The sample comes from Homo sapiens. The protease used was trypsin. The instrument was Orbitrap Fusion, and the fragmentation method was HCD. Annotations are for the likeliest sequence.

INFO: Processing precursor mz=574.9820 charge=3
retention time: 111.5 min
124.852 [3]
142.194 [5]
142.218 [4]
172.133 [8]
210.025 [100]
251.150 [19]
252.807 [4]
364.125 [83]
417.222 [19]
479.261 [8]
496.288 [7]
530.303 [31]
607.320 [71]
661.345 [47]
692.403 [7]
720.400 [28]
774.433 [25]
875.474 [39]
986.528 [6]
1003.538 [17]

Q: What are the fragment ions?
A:
mz,ion
417.222,y3
530.303,y4
661.345,y5
774.433,y6
875.474,y7
1003.538,y8
251.150,b2
479.261,b4
607.320,b5
720.400,b6

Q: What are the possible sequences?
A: HLLDQIQTLMLQNR - 99%

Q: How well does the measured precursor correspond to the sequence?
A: -0.3 ppm, based on a calculated m/z of 574.9822.

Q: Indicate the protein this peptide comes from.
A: Girdin (CCDC88A, Q3V6T2), residues 1326 to 1339.

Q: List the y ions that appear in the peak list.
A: y3, y4, y5, y6, y7 and y8.

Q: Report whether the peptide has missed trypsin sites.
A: None.